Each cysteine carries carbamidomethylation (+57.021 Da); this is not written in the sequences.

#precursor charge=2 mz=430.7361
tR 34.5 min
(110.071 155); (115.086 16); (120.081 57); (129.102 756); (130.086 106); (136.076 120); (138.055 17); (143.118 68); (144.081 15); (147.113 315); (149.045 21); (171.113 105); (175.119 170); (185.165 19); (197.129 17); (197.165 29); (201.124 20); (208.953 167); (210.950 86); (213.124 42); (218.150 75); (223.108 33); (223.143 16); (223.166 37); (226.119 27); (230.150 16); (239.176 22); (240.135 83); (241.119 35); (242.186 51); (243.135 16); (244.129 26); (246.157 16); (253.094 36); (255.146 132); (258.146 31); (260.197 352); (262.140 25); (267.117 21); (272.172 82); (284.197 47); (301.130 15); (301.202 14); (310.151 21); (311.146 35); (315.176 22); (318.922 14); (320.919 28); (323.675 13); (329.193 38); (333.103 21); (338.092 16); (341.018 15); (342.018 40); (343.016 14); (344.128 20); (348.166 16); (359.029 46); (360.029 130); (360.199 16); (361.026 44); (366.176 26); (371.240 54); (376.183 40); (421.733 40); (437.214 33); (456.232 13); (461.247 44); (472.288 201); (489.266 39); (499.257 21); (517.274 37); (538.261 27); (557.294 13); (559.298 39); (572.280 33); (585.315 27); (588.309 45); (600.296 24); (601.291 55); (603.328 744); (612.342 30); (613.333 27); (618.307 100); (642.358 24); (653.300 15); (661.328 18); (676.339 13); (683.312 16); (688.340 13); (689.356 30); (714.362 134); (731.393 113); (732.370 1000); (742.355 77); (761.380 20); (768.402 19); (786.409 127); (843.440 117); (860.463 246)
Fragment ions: y1 (175.119); a2 (230.150); b2-H2O (240.135); b2-NH3 (241.119); y2-NH3 (255.146); b2 (258.146); y2 (272.172); y3 (371.240); parent-H2O 2+ (421.733); y4 (472.288); b5-NH3 (572.280); y5-H2O (585.315); y5 (603.328); y6-H2O (714.362); y6 (732.370); parent (860.463)
Peptide call: KEMTVPR 99%
Modifications: none
Error: -1.1 ppm
Intensity explained: 39%
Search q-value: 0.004
Precursor neutral mass: 859.458 Da
Residues whose order the peaks leave open: none

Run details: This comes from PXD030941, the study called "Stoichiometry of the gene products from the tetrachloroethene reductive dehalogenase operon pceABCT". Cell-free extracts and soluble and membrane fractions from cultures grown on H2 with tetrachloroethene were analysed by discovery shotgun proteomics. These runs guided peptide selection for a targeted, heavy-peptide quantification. Cleaved with trypsin. These spectra were measured on Orbitrap Exploris 480.